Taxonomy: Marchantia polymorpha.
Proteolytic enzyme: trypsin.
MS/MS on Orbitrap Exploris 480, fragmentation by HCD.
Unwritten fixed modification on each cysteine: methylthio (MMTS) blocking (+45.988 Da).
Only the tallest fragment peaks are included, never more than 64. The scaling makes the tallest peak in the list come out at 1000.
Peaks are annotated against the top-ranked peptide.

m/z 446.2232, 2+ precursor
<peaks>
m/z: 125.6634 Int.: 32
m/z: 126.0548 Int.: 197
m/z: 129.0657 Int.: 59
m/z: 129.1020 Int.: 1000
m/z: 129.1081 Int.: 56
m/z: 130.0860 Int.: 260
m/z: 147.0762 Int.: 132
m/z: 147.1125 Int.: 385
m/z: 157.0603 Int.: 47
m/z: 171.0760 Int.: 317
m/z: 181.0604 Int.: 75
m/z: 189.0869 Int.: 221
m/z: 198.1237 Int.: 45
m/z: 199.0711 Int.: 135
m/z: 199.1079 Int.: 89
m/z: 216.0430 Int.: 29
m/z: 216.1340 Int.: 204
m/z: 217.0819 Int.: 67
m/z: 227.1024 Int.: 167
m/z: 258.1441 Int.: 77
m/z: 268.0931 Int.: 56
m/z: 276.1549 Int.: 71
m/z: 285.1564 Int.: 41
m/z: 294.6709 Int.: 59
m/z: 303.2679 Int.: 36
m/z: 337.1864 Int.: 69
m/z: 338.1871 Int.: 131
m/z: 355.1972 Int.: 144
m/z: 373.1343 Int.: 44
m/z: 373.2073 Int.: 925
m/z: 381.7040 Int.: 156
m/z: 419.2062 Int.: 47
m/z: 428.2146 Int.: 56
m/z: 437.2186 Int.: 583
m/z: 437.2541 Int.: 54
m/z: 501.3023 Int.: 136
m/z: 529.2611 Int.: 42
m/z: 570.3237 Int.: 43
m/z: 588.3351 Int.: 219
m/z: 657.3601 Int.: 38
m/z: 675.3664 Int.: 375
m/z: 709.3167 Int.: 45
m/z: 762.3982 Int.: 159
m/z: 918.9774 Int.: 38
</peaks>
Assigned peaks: y1 +K 147.1125, y2 +E 276.1549, y3 +P 373.2073, y4 +K 501.3023, y5 +S 588.3351, y5²⁺ 294.6709, y6 +S 675.3664, y6²⁺ 338.1871, y7 +S 762.3982, y7²⁺ 381.7040, b2 +ES 217.0819, y1-H2O 129.1020, y1-NH3 130.0860, y2-H2O 258.1441, y3-H2O 355.1972, y5-H2O 570.3237, y6-H2O 657.3601, b2-H2O 199.0711, b4-H2O 373.1343, a2 189.0869, precursor-H2O²⁺ 437.2186, int(SK-H2O) 198.1237, int(PE-CO) 199.1079, int(SK) 216.1340, int(PE) 227.1024
Suggested sequence: ESSSKPEK, 0.99
Monoisotopic mass: 890.4345 Da; Precursor mass error: -3.0 ppm; Share of listed intensity explained: 80%; Bonds covered: 7 of 7; Specificity: one end was not made by the enzyme